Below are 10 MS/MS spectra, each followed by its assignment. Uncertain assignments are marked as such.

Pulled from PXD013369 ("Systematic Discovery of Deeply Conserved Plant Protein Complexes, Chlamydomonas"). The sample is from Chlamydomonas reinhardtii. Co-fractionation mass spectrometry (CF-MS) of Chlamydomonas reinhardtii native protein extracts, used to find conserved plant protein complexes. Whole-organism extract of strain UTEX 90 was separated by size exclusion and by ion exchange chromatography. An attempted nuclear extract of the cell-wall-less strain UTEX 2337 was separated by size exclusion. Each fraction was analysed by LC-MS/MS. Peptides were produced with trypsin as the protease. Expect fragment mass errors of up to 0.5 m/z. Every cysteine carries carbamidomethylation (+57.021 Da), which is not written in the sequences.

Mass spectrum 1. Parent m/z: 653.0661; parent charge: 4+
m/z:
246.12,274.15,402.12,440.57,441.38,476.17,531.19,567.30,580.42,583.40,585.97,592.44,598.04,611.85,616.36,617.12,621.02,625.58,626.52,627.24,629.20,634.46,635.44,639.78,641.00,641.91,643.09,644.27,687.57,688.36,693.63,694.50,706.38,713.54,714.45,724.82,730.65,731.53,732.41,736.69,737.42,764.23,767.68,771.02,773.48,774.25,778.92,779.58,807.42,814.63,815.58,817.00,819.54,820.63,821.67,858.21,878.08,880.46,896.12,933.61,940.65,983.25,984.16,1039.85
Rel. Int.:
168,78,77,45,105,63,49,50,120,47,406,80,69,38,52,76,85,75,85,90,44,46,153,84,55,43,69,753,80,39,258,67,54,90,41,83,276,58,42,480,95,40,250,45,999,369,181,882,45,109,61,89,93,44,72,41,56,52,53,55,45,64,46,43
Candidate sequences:
1) CLQELSSYSDHQIHGFALTHHK via the M+1 peak (99%)
Peak labels:
635.44: y5
706.38: y6 +A
713.54: y12++
771.02: y13++ +D
814.63: y14++ +S
896.12: y15++ +Y
983.25: y17++ +SS
693.63: y18+++ +L
736.69: y19+++ +E
817.00: y21+++ +LQ
274.15: b2 +CL
402.12: b3 +Q
531.19: b4 +E
644.27: b5 +L
724.82: b12++
585.97: b15+++ +IHG
627.24: b5-NH3
246.12: a2

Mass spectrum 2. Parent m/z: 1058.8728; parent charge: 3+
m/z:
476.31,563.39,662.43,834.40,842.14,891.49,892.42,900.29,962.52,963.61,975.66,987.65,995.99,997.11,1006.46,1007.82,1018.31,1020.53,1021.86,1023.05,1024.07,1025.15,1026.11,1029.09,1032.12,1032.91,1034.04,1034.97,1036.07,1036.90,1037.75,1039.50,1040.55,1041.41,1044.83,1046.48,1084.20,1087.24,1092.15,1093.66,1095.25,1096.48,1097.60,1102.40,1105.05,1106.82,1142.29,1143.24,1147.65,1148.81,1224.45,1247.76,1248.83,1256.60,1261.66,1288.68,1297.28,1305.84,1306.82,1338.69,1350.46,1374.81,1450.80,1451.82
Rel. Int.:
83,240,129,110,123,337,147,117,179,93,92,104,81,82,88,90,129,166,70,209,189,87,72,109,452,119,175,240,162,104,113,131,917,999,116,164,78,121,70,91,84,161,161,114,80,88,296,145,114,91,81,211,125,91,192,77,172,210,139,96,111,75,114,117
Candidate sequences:
1) TDSSGVDTNSFLLLSYVLNGQAGTAVSSLTR via the M+1 peak (90%)
Peak labels:
476.31: y4
563.39: y5 +S
662.43: y6 +V
834.40: y8 +TA
891.49: y9 +G
962.52: y10 +A
1147.65: y12 +GQ
1261.66: y13 +N
1374.81: y14 +L
975.66: y19++
1032.12: y20++ +L
1450.80: b14
1106.82: b21++
1142.29: b22++ +A
842.14: b16-H2O++
1297.28: b26-H2O++
1247.76: b25-H2O++ or y24-H2O++
1256.60: b25++ or y24++
892.42: y9 isotope
963.61: y10 isotope
1148.81: y12 isotope
1451.82: b14 isotope

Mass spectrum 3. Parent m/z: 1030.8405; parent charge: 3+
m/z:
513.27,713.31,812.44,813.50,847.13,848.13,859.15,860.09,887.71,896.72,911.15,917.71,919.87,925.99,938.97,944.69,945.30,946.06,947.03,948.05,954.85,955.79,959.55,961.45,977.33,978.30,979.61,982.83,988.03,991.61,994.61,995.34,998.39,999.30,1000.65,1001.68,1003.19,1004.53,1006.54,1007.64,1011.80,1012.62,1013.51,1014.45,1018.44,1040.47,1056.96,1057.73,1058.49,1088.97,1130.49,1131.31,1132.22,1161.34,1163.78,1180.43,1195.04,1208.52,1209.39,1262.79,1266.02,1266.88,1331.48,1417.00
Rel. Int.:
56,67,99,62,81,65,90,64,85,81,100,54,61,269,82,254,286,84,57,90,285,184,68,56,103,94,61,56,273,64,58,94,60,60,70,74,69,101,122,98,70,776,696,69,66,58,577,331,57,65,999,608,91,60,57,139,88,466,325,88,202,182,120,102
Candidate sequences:
1) EQGPFDGVFGFSQ(deam)GAAVAAVLCALQQQHR via the M+1 peak (50%)
2) EQGPFDGVFGFSQGAAVAAVLCALQQQHR via the M+2 peak (20%)
3) EQGPFDGVFGFSQGAAVAAVLCALQ(deam)QQHR via the M+1 peak (5%)
4) EQGPFDGVFGFSQGAAVAAVLCALQQ(deam)QHR via the M+1 peak (5%)
The extra dalton could be deamidation or an isotope peak.
Peak labels for the leading candidate:
1040.47: y8
847.13: y16++
954.85: y18++ +SQ(deam)
1056.96: y20++ +GF
1130.49: y21++ +F
1180.43: y22++ +V
1208.52: y23++ +G
1266.02: y24++ +D
925.99: y26+++ +PF
1417.00: y27++ +G
977.33: b9
713.31: b7-H2O
812.44: b8-H2O
959.55: b9-H2O
1006.54: a10
813.50: b8-H2O isotope

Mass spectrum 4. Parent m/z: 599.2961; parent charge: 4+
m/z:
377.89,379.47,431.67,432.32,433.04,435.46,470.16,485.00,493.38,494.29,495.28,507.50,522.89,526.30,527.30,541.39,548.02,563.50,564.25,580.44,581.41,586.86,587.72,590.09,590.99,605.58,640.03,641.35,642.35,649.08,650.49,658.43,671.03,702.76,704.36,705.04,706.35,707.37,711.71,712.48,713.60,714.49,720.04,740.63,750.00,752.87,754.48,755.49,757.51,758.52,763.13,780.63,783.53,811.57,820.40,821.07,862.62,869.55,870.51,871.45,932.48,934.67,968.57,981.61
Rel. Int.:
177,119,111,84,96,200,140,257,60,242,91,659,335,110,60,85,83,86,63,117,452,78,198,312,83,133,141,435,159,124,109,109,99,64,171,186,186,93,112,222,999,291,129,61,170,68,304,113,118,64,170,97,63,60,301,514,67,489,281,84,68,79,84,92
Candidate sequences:
1) HVEQPDKFLDSEVDLDEHIK via the M+1 peak (99%)
Peak labels:
526.30: y4
641.35: y5 +D
754.48: y6 +L
377.89: y6++
869.55: y7 +D
435.46: y7++
968.57: y8 +V
485.00: y8++
650.49: y11++ +DSE
780.63: y13++ +FL
752.87: y19+++
494.29: b4
706.35: b6 +PD
981.61: b8 +KF
548.02: b9++ +L
605.58: b10++ +D
649.08: b11++ +S
713.60: b12++ +E
763.13: b13++ +V
820.40: b14++ +D
934.67: b16++ +LD
640.03: b11-H2O++
811.57: b14-H2O++
495.28: b4 isotope
642.35: y5 isotope
707.37: b6 isotope
755.49: y6 isotope
870.51: y7 isotope

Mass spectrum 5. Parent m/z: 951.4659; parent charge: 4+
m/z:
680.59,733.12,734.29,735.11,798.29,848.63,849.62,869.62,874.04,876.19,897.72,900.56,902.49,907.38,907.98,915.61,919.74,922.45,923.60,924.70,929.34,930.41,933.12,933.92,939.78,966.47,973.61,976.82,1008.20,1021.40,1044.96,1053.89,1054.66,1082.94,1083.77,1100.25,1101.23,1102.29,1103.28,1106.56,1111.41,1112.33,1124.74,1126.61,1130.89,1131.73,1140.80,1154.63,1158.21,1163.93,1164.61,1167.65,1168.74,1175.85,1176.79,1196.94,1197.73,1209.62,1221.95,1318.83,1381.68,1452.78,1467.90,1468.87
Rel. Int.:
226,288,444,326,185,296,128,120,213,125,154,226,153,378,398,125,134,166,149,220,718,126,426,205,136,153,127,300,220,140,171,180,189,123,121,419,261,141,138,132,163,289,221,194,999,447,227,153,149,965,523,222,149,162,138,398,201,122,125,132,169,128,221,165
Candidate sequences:
1) TLDRDSFMSAQEAKDWGLIDEILTERPAAEVHSA via the M+1 peak (99%)
Peak labels:
1167.65: y11
876.19: y16++
1175.85: y21++
1196.94: y32+++
966.47: b8
1381.68: b12
1452.78: b13 +A
848.63: b15++ +KD
1082.94: b19++
1140.80: b20++ +D
1130.89: b30+++
1163.93: b31+++ +V
1106.56: b10-H2O or y30+++
1168.74: y11 isotope

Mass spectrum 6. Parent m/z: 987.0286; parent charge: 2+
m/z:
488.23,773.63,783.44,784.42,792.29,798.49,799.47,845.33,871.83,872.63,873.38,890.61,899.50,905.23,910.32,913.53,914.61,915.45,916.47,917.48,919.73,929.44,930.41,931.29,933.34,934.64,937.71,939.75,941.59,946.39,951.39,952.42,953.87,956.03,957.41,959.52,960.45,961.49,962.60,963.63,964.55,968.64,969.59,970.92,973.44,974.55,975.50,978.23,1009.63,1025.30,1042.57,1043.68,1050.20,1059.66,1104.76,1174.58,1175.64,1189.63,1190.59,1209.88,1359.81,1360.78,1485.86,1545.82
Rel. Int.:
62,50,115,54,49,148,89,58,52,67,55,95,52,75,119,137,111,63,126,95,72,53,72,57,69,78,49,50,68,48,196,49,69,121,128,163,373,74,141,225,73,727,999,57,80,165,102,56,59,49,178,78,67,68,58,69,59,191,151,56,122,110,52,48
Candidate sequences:
1) LAELWGLFEDPNVTIVR via the M+1 peak (90%)
Peak labels:
488.23: y4
798.49: y7 +PNV
913.53: y8 +D
1042.57: y9 +E
1189.63: y10 +F
1359.81: y12 +GL
1545.82: y13 +W
783.44: b7
1059.66: b9 +FE
1174.58: b10 +D
784.42: b7 isotope
799.47: y7 isotope
1043.68: y9 isotope
1175.64: b10 isotope
1190.59: y10 isotope
1360.78: y12 isotope

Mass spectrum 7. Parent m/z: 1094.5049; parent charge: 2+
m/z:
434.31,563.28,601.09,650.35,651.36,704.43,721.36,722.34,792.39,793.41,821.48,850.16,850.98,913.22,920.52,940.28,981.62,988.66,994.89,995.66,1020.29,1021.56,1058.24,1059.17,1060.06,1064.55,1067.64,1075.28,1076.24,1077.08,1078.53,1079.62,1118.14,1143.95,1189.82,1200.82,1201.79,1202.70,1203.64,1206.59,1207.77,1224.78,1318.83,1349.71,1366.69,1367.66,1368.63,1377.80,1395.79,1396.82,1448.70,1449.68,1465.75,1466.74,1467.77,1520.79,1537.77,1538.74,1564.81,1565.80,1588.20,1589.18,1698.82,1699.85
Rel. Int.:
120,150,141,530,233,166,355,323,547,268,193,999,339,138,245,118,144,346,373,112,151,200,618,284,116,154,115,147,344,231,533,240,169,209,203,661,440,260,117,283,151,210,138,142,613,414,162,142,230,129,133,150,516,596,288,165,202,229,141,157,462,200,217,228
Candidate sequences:
1) SYLMQVVCQGTQAASEQMR via the M+1 peak (99%)
Peak labels:
434.31: y3 +QMR
563.28: y4 +E
650.35: y5 +S
721.36: y6 +A
792.39: y7 +A
920.52: y8 +Q
1021.56: y9 +T
1078.53: y10 +G
1206.59: y11 +Q
1366.69: y12 +C
1465.75: y13 +V
1564.81: y14 +V
821.48: b7
981.62: b8 +C
1395.79: b12
1466.74: b13 +A
1537.77: b14 +A
704.43: b6-H2O
1449.68: b13-NH3
1520.79: b14-NH3
1448.70: b13-H2O or y13-NH3
651.36: y5 isotope
793.41: y7 isotope
1079.62: y10 isotope
1207.77: y11 isotope
1367.66: y12 isotope
1396.82: b12 isotope
1467.77: b13 isotope
1538.74: b14 isotope
1565.80: y14 isotope

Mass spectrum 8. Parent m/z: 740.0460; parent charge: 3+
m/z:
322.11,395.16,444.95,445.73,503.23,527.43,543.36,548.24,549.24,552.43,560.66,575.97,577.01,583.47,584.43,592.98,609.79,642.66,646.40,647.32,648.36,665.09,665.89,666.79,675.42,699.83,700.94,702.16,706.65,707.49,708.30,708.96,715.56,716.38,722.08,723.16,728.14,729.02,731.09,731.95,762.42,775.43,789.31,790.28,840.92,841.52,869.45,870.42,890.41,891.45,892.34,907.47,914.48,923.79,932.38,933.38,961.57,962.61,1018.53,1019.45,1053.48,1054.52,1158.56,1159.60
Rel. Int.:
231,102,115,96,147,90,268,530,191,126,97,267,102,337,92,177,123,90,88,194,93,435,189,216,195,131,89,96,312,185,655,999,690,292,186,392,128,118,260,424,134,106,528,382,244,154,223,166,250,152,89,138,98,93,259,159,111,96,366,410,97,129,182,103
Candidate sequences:
1) LAQRPTTTPAQYTPW(diox)TPTR (30%)
Peak labels:
789.31: y6
890.41: y7 +T
1053.48: y8 +Y
527.43: y8++
675.42: y11++ +PAQ
869.45: b8
583.47: b11++ +PAQ
665.09: b12++ +Y
715.56: b13++ +T
923.79: b16++ +PW(diox)T
548.24: b5-H2O
549.24: b5-H2O isotope
891.45: y7 isotope

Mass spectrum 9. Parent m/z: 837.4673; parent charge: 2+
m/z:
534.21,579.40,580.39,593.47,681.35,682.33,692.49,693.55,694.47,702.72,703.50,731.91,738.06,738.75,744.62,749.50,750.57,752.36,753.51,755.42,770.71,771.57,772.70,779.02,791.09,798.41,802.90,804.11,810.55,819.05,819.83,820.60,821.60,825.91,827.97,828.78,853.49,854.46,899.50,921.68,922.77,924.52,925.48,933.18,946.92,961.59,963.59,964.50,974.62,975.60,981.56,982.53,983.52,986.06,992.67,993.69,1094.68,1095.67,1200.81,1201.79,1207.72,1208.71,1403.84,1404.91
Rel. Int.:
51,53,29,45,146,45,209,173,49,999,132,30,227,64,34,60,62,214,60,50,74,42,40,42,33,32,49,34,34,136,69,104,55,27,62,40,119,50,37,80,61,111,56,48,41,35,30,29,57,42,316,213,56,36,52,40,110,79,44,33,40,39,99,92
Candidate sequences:
1) GLVPVLLGATAFNDSAK via the M+1 peak (99%)
Peak labels:
534.21: y5
681.35: y6 +F
752.36: y7 +A
853.49: y8 +T
924.52: y9 +A
981.56: y10 +G
1094.68: y11 +L
1207.72: y12 +L
1403.84: y14 +PV
702.72: y14++
579.40: b6
692.49: b7 +L
749.50: b8 +G
820.60: b9 +A
921.68: b10 +T
992.67: b11 +A
963.59: y10-H2O
974.62: b11-H2O
682.33: y6 isotope
753.51: y7 isotope
821.60: b9 isotope
854.46: y8 isotope
922.77: b10 isotope
925.48: y9 isotope
975.60: b11-H2O isotope
982.53: y10 isotope
993.69: b11 isotope
1095.67: y11 isotope
1404.91: y14 isotope

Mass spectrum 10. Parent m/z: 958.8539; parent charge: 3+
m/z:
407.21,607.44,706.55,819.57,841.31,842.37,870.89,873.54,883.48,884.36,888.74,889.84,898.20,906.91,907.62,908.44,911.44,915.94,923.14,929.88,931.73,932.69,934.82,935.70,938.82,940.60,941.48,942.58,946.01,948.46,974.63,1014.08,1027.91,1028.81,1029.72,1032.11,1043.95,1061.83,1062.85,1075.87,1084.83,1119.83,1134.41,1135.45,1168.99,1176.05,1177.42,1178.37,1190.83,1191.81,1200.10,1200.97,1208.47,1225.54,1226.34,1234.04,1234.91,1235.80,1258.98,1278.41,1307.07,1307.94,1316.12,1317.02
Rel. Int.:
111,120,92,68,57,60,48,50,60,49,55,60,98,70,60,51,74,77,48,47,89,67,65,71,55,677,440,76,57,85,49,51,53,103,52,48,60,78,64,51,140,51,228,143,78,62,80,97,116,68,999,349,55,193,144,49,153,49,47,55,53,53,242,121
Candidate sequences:
1) STMGVPTLVNRDWLIEIELVSLYPK via the M+1 peak (90%)
Peak labels:
407.21: y3 +YPK
607.44: y5 +SL
706.55: y6 +V
819.57: y7 +L
948.46: y8 +E
1061.83: y9 +I
1190.83: y10 +E
1200.10: y20++
1084.83: b19++
1134.41: b20++ +V
1316.12: b23++ +SLY
931.73: y8-NH3
898.20: b16-H2O++
1225.54: b22-H2O++
932.69: y8-NH3 isotope
1062.85: y9 isotope
1191.81: y10 isotope